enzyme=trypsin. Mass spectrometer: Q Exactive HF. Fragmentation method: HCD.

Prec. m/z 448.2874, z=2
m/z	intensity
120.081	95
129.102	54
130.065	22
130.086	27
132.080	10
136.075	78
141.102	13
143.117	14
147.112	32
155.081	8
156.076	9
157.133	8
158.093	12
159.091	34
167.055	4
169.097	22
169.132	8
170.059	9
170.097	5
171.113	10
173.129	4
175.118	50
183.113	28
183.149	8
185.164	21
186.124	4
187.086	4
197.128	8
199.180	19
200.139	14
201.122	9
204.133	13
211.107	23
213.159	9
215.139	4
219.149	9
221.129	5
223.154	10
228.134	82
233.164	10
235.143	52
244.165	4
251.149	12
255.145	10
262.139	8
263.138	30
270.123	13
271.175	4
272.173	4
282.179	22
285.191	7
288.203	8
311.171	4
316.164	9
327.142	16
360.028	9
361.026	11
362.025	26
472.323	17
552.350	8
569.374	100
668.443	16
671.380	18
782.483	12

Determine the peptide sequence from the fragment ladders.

Since the precursor at m/z 448.2874 has charge 2+, its neutral mass is 894.560 Da.

The y ions, taken from the C-terminus, build up from water plus a proton (19.018):
y1 175.118: +156.100 = R
y2 288.203: +113.085 = L/I
y4 472.323: +184.120 = perhaps A + L/I (order unknown)
y5 569.374: +97.051 = P
y6 668.443: +99.069 = V
y7 782.483: +114.040 = N
MH+ minus the last y ion: 113.08 = L/I

Putting the steps together: LNVP{184.120}LR. This is not a full sequence. I and L are not distinguished.

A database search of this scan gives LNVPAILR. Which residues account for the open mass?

184.120: AI, 184.121 by calculation
The peptide's calculated mass is 894.565 Da.

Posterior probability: 99%
Identified fragments:
m/z 158.093: y1-NH3+
m/z 175.118: y1+
m/z 200.139: a2+
m/z 211.107: b2-NH3+
m/z 228.134: b2+
m/z 271.175: y2-NH3+
m/z 282.179: internal-PAI
m/z 285.191: y5++
m/z 288.203: y2+
m/z 311.171: internal-NVP
m/z 472.323: y4+
m/z 552.350: y5-NH3+
m/z 569.374: y5+
m/z 668.443: y6+
m/z 782.483: y7+